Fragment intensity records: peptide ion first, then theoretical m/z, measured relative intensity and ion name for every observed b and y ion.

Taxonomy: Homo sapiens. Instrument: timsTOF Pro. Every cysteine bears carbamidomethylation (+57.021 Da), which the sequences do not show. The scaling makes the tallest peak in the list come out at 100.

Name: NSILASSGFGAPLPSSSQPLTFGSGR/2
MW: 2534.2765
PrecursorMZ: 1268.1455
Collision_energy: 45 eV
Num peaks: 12
315.166 50 b3
376.194 100 y4
499.287 36 b5
624.310 54 y6
673.352 72 b7
730.373 24 b8
834.447 19 y8
877.441 32 b9
1005.500 30 b11
1215.637 27 b13
1530.791 5 y15
1701.844 16 b18

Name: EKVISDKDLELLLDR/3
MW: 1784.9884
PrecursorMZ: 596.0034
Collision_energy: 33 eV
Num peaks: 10
357.213 62 b3
516.314 75 y4
557.329 62 b5
629.398 71 y5
715.398 100 y12++
758.441 19 y6
764.933 72 y13++
871.525 62 y7
915.478 41 b8
986.552 32 y8

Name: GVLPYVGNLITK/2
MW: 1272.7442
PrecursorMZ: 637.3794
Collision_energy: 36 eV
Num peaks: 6
361.245 100 y3
530.297 70 b5
645.393 66 y6
744.461 82 y7
907.525 13 y8
1004.578 91 y9